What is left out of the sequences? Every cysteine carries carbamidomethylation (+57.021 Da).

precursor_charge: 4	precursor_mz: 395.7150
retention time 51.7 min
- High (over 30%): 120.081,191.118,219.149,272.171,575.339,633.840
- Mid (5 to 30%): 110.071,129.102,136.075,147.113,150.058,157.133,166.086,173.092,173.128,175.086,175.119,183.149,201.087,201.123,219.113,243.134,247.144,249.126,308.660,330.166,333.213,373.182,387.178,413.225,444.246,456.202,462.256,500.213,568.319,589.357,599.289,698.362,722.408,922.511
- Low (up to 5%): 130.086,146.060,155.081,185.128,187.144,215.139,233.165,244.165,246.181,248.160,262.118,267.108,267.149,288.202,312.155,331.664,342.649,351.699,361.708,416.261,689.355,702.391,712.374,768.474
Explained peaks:
- y1 +R, 175.12
- y3 +HT, 413.23
- y5 +GE, 599.29
- y6 +L, 712.37
- y8 +PI, 922.51
- y10++ +GR, 568.32
- y11++ +M, 633.84
- y12++ +E, 698.36
- b2 +IA, 185.13
- y12-H2O++, 689.36
- a2, 157.13
- imm H, 110.07
Candidate sequences:
- IAEMGRPILGEHTR, probability 99%
PTMs: none; Precursor mass error: +0.5 ppm; Cleavages seen: 8 of 13; Measured neutral mass: 1578.831 Da; Residues whose order the peaks leave open: I1-A2, G5-R6, P7-I8, G10-E11, H12-T13

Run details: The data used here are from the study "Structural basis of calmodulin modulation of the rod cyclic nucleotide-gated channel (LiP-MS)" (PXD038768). Source organism: Bos taurus. Conditions of this sample: material: rod outer segment membranes. The protease used was trypsin. Instrument: Orbitrap Exploris 480; fragmentation: HCD.